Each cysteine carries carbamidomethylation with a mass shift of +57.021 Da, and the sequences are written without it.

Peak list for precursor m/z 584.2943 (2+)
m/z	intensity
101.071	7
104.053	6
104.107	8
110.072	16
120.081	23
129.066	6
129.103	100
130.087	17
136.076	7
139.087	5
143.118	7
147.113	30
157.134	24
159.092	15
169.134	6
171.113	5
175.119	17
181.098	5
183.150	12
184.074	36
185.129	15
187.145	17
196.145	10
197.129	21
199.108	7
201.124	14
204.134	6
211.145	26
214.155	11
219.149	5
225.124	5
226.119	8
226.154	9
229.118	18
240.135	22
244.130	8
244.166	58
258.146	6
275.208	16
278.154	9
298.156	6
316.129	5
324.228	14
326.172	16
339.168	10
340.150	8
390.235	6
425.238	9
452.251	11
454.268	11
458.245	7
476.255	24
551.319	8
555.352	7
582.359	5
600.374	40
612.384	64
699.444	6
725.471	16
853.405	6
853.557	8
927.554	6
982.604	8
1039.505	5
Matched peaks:
147.11: y1 +K
278.15: y2 +M
476.26: y4 +PT
129.10: y1-H2O
130.09: y1-NH3
458.25: y4-H2O
298.16: b2-NH3
104.05: imm(M)
120.08: imm(F)
159.09: imm(W)
Candidate sequences: {"KWEFTPTMK": 0.99}
Calculated monoisotopic mass: 1166.5794 Da | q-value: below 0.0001 | Protein: V-type proton ATPase catalytic subunit A (vma-1, P11592) | Organism: Neurospora crassa | Measured neutral mass: 1166.574 Da | Residues the ladder does not order: K1-T5, P6-T7

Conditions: The sample originates from Neurospora crassa. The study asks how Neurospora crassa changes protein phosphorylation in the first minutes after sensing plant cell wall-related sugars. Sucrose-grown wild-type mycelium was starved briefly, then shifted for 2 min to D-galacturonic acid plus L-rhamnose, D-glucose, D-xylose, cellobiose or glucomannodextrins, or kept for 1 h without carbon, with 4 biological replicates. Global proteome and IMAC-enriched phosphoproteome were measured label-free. Experimental condition: strain: FGSC 2489; genotype: wild type; medium: Vogel's salts, pre-grown on 2% sucrose; treatment: D-galacturonic acid + L-rhamnose; dose: 1 mM each; time: 2 minute. Peptides were produced with trypsin as the protease. The instrument was Q Exactive.